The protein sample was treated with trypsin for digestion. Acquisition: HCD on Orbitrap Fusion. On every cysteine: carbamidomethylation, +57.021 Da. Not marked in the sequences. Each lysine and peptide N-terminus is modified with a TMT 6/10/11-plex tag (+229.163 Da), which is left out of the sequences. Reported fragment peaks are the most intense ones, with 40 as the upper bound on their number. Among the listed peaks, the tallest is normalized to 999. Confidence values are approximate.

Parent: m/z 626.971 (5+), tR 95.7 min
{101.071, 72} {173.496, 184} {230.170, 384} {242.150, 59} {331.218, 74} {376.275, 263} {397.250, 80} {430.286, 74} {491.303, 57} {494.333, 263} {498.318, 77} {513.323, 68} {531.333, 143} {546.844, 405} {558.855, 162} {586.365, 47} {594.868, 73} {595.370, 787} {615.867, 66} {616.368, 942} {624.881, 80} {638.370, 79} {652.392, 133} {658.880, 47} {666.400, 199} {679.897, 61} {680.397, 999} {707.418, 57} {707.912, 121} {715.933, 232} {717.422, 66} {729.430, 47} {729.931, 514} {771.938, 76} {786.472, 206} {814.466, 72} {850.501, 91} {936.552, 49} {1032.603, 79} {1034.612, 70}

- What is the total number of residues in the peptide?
  Length: 19 residues.

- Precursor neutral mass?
  Take the m/z, subtract 1.00728, multiply what remains by 5, and you get 3129.819 Da.

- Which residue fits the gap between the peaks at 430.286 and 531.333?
  The spacing of 101.047 matches threonine (T), whose residue mass is 101.048.

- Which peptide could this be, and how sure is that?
  TVTVKEDQVLQQNPPKFDK
Confidence: 0.99

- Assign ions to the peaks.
  immonium Q	101.071
intact tag	230.170
int(LQ)	242.150
b1	331.218
y1	376.275
y6+++	397.250
b2	430.286
y2	491.303
b5++	494.333
y4++	498.318
b3-H2O	513.323
b3	531.333
y5++	546.844
b6++	558.855
y6-H2O++	586.365
y6++	595.370
b7++	616.368
y3	638.370
y7++	652.392
b8++	680.397
y8-H2O++	707.418
y8-NH3++	707.912
b9++	729.931
y9-NH3++	771.938
b10++	786.472
int(PPKFD)	814.466
b11++	850.501

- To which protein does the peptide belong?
  Myosin-7 (MYH7, P79293), residues 68 to 86 (not unique: other genes encoding it, 21).

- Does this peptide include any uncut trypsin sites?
  The peptide has 2, after K5 and K16.